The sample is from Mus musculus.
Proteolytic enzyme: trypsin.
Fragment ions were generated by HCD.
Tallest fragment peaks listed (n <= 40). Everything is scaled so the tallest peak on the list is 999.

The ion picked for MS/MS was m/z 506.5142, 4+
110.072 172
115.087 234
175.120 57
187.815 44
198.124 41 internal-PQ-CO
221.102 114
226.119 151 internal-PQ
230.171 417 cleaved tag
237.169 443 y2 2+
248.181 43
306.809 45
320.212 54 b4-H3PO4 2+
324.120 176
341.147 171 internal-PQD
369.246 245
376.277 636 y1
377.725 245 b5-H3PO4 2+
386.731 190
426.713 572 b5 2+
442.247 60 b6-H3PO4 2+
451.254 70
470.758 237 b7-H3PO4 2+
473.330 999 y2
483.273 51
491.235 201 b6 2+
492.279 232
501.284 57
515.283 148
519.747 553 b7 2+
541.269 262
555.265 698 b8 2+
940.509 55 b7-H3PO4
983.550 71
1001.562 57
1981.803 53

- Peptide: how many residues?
  A total of 14 residues.

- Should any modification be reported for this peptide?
  Yes, the peptide carries a TMT 6/10/11-plex tag on the N-terminus, phosphorylation on S3 and a TMT 6/10/11-plex tag on K14.

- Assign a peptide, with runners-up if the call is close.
  - (+229.16)-ARS(+79.97)LDEGAPQDTPK(+229.16) - 99%

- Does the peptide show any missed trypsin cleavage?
  1 left uncut: after R2.